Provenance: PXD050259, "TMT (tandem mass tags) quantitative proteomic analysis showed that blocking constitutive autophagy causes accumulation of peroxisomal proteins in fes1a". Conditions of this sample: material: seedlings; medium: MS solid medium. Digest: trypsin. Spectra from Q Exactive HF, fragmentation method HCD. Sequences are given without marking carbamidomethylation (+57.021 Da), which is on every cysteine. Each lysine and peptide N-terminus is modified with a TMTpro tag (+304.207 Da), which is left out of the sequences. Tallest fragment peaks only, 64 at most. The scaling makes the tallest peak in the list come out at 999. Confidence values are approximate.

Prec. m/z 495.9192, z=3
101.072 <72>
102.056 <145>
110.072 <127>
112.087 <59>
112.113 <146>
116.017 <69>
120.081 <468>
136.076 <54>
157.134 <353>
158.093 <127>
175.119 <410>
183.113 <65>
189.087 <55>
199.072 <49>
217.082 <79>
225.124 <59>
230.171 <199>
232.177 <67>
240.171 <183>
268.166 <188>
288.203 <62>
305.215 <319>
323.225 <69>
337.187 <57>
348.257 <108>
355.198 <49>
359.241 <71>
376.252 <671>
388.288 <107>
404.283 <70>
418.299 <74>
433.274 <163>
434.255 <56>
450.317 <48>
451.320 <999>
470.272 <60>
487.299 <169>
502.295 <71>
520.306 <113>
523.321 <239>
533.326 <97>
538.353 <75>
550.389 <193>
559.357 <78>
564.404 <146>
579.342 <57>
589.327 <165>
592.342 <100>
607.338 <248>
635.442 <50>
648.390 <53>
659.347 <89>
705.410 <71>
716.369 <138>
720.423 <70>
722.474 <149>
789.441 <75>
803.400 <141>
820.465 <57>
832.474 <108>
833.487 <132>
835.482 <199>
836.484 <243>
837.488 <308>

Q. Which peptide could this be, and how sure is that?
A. AFCSGGDQALR [0.99]

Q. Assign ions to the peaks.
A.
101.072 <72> imm. Q
102.056 <145> unknown
110.072 <127> unknown
112.087 <59> imm. R-17
112.113 <146> unknown
116.017 <69> unknown
120.081 <468> imm. F
136.076 <54> unknown
157.134 <353> unknown
158.093 <127> y1-17
175.119 <410> y1
183.113 <65> unknown
189.087 <55> unknown
199.072 <49> unknown
217.082 <79> unknown
225.124 <59> unknown
230.171 <199> unknown
232.177 <67> unknown
240.171 <183> unknown
268.166 <188> unknown
288.203 <62> y2
305.215 <319> cleaved tag
323.225 <69> unknown
337.187 <57> unknown
348.257 <108> a1
355.198 <49> unknown
359.241 <71> y3
376.252 <671> b1
388.288 <107> unknown
404.283 <70> unknown
418.299 <74> unknown
433.274 <163> unknown
434.255 <56> unknown
450.317 <48> unknown
451.320 <999> unknown
470.272 <60> y4-17
487.299 <169> y4
502.295 <71> unknown
520.306 <113> unknown
523.321 <239> b2
533.326 <97> unknown
538.353 <75> unknown
550.389 <193> unknown
559.357 <78> unknown
564.404 <146> unknown
579.342 <57> unknown
589.327 <165> unknown
592.342 <100> unknown
607.338 <248> unknown
635.442 <50> unknown
648.390 <53> unknown
659.347 <89> y6
705.410 <71> unknown
716.369 <138> y7
720.423 <70> unknown
722.474 <149> unknown
789.441 <75> unknown
803.400 <141> y8
820.465 <57> unknown
832.474 <108> unknown
833.487 <132> unknown
835.482 <199> unknown
836.484 <243> unknown
837.488 <308> unknown

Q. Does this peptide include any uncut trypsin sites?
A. None were missed.

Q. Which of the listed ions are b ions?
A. b1 and b2.

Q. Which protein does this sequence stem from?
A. 1,4-dihydroxy-2-naphthoyl-CoA synthase, peroxisomal (MENB, Q8GYN9), residues 134 to 144 (other genes whose proteins hold it: 2).

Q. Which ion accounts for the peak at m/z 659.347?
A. That peak, m/z 659.347, is y6: the last 6 residues (GDQALR), charge 1+.